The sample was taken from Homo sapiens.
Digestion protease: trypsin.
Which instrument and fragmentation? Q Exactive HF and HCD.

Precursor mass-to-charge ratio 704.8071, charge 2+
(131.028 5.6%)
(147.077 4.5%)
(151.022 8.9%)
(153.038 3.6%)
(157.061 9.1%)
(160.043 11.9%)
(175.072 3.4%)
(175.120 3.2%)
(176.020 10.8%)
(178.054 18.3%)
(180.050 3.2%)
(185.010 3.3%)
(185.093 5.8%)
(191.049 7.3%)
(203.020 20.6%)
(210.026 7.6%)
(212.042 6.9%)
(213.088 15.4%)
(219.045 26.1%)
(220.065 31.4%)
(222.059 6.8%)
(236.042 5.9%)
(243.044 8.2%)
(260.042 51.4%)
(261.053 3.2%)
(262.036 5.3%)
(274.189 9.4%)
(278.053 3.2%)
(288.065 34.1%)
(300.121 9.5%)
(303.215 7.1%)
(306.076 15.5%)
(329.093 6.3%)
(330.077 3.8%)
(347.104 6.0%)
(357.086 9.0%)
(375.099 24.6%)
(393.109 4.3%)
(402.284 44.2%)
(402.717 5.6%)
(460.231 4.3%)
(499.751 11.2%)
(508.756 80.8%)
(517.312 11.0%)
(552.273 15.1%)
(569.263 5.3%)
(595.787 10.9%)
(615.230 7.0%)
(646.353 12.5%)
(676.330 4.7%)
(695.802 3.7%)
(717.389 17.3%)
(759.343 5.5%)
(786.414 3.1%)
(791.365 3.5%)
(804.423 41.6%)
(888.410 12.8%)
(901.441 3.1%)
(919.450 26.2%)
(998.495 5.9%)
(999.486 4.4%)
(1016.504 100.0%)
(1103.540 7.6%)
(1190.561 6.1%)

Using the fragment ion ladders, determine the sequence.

A precursor at m/z 704.8071 with charge 2+ means a neutral mass of 1407.600 Da.

y ladder as read from the C-terminus, with water plus a proton (19.018) as the base:
y2 303.215: +284.197 = perhaps K + R (order unknown)
y3 402.284: +99.069 = V
y4 517.312: +115.028 = D
y5 646.353: +129.041 = E
y6 717.389: +71.036 = A
y7 804.423: +87.034 = S
y8 919.450: +115.027 = D
y9 1016.504: +97.054 = P
y10 1103.540: +87.036 = S
y11 1190.561: +87.021 = S
Subtracting the last y ion from MH+: 218.05 = an open gap

b-ion ladder, read starting at the N-terminus, from a single proton (1.007):
b? 219.045: +218.038 = an open gap
b? 306.076: +87.031 = S
b? 393.109: +87.033 = S

Combined: <218.038>SSPDSAEDV<284.197>. These steps give only the mass of each gap.

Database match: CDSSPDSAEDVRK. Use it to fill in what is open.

218.038 = CD (calculated 218.036)
284.197 = RK (calculated 284.196)
Its calculated mass is 1407.594 Da, and the precursor gives 1407.600.

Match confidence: 0.99
Peak labels:
303.215 y2
402.284 y3
517.312 y4
646.353 y5
717.389 y6
804.423 y7
402.717 y7 2+
919.450 y8
460.231 y8 2+
1016.504 y9
508.756 y9 2+
1103.540 y10
552.273 y10 2+
1190.561 y11
595.787 y11 2+
219.045 b2
306.076 b3
393.109 b4
786.414 y7-H2O
901.441 y8-H2O
998.495 y9-H2O
999.486 y9-NH3
499.751 y9-H2O 2+
288.065 b3-H2O
375.099 b4-H2O
191.049 a2
695.802 precursor-H2O 2+
147.077 internal SS-CO
157.061 internal SS-H2O
175.072 internal SS
185.093 internal SP
213.088 internal PD
300.121 internal SPD
615.230 internal PDSAED